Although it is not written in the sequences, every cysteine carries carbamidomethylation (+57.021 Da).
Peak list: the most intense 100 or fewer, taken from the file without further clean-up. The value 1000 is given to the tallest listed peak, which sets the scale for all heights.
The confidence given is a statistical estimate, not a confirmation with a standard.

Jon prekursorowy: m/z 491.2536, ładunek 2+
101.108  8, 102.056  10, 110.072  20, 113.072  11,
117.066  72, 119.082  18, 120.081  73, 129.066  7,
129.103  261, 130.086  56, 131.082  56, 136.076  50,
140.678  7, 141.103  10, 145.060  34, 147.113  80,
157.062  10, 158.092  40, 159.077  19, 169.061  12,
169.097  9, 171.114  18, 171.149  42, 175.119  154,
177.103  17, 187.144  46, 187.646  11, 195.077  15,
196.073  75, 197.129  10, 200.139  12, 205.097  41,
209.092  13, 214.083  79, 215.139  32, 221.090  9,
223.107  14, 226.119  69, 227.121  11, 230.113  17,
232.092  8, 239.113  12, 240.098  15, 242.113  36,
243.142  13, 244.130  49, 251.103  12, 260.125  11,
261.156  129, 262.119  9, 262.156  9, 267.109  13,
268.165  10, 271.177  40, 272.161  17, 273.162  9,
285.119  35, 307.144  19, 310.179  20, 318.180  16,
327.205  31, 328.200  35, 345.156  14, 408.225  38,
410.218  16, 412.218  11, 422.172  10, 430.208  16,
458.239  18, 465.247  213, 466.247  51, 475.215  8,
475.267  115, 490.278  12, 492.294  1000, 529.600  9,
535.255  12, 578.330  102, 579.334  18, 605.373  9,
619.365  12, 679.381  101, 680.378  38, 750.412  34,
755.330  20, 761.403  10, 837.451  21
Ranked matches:
1) GSSATLGFNK, near certain
Mods: none | Calculated mass: 980.4927 Da | Precursor error: -0.1 ppm | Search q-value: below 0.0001 | From protein: Histidine phosphotransferase-1 (hpt-1, V5IQ72) | Position in protein: 87-96 | Order taken from the database: G1-S2
Identified fragments:
immonium K	101.108
a(2)	117.066
immonium F	120.081
y(1)-H2O	129.103
y(1)-NH3	130.086
b(2)	145.060
y(1)	147.113
b(3)-H2O	214.083
b(3)	232.092
internal-SAT-H2O	242.113
y(2)-NH3	244.130
internal-SAT	260.125
y(2)	261.156
internal-TLG	272.161
b(4)-H2O	285.119
internal-LGF	318.180
y(3)	408.225
y(8)-H2O 2+	410.218
y(4)	465.247
y(4) isotope	466.247
y(5)	578.330
y(5) isotope	579.334
y(6)	679.381
y(6) isotope	680.378
y(7)	750.412
y(8)	837.451

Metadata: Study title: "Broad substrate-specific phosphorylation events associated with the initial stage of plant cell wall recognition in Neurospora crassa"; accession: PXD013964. The sample comes from Neurospora crassa. Recorded for this sample: strain: FGSC 2489; genotype: wild type; medium: Vogel's salts, pre-grown on 2% sucrose; treatment: D-xylose; dose: 2 mM; time: 2 minute. The peptides result from digestion with trypsin. Note that the instrument was Q Exactive.